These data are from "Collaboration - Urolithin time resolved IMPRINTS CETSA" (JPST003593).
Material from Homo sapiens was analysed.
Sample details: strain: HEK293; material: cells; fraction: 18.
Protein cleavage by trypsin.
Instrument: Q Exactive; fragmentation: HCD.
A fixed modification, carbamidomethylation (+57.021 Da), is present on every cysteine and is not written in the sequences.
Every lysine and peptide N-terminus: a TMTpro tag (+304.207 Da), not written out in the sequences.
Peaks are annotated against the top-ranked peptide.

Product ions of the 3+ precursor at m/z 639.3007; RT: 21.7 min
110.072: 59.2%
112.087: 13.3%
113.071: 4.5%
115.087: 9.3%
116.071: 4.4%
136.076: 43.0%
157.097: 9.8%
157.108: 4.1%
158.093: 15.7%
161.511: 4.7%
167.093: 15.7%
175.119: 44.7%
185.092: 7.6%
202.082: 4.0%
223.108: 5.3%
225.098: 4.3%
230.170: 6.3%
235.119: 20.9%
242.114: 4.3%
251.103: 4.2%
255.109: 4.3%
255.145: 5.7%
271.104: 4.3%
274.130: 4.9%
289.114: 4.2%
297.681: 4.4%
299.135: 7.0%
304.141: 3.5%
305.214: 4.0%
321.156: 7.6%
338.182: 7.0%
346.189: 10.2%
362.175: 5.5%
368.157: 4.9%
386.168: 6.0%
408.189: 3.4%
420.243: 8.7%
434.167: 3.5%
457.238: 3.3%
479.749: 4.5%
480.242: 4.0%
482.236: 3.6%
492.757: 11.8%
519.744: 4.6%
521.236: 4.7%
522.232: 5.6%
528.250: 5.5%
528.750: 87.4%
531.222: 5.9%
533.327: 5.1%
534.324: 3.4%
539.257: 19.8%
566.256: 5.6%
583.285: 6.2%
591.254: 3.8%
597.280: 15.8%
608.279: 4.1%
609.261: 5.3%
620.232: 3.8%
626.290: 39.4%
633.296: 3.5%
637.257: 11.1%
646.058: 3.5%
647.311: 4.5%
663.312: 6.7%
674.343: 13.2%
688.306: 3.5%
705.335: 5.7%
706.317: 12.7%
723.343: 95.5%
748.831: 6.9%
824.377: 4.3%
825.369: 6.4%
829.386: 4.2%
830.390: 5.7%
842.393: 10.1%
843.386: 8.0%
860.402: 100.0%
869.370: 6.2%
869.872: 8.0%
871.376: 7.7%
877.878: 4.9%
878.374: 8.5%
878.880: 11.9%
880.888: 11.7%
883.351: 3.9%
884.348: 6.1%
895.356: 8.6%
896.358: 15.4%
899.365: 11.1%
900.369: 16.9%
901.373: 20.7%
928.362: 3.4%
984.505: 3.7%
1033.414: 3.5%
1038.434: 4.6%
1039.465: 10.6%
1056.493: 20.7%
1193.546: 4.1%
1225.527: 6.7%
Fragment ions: y1 +R = 175.119, y2 +Y = 338.182, y4 +GS = 482.236, y5 +G = 539.257, y6 +S = 626.290, y7 +P = 723.343, y7 2+ = 362.175, y8 +H = 860.402, y11 +YSD = 1225.527, y13 2+ +RD = 748.831, b1 +D = 420.243, b3 2+ +RD = 346.189, b6 +YSD = 1056.493, b6 2+ = 528.750, b7 +H = 1193.546, b7 2+ = 597.280, y1-H2O = 157.108, y1-NH3 = 158.093, y2-NH3 = 321.156, y3-NH3 = 408.189, y5-NH3 = 522.232, y6-H2O = 608.279, y6-NH3 = 609.261, y7-H2O = 705.335, y7-NH3 = 706.317, y8-H2O = 842.393, b3-NH3 = 674.343, b6-NH3 = 1039.465, b6-H2O 2+ = 519.744, precursor-H2O 3+ = 633.296, internal-PS-CO = 157.097, internal-PS = 185.092, internal-SGG = 202.082, internal-YS-CO = 223.108, internal-HP = 235.119, internal-PSG = 242.114, internal-YS = 251.103, internal-SGGS = 289.114, internal-PSGG = 299.135, internal-PSGGS = 386.168, imm. H = 110.072, imm. R-NH3 = 112.087, imm. Y = 136.076, cleaved tag = 305.214
Peptide call: DRDYSDHPSGGSYR [99%]
Modifications: only the fixed ones
Theoretical neutral mass: 1914.8781 Da
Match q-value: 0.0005